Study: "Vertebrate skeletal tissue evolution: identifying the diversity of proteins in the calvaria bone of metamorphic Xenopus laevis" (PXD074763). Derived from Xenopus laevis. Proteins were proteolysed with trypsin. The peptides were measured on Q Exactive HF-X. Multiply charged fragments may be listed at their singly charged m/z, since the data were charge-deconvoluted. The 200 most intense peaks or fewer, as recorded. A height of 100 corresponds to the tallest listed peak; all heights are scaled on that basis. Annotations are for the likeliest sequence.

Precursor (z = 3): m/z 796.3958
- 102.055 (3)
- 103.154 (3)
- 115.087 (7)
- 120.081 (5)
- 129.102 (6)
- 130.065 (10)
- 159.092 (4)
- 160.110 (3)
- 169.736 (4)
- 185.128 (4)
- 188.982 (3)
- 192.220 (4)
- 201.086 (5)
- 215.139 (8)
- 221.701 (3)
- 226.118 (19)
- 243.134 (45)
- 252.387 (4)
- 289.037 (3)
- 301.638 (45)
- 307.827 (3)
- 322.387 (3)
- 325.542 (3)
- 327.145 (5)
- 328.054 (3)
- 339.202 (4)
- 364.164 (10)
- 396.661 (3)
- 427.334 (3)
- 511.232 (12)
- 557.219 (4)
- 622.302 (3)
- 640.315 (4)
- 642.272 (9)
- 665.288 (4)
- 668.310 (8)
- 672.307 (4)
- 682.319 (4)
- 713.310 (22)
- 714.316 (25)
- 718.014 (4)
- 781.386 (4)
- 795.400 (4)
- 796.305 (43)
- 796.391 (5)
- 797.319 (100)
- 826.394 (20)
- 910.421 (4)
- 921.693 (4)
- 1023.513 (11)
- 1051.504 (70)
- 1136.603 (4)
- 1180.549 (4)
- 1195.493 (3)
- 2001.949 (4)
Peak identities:
- 364.164: y3
- 511.232: y4
- 642.272: y5
- 713.310: y6
- 826.394: y7
- 1051.504: y9
- 1180.549: y10
- 243.134: b2
- 910.421: b10
- 1023.513: b11
- 1136.603: b12
- 129.102: y1-H2O
- 215.139: a2
- 796.391: precursor^3+
- 185.128: internal-LA
- 201.086: internal-AE
- 226.118: internal-PQ
- 339.202: internal-PQI
- 102.055: immonium E
- 120.081: immonium F
Hits:
1. LEVPADGNGGLLAEPQIAMFC(cam)GK, almost certain
PTMs: carbamidomethylation on C21
Formula: C104H167N27O33S2
Share of listed intensity explained: 44%
Precursor neutral mass: 2386.166 Da
Peptide ends: one end was not made by the enzyme
Residues the ladder does not order: L1-E2, V3-G10, P15-Q16, C21-K23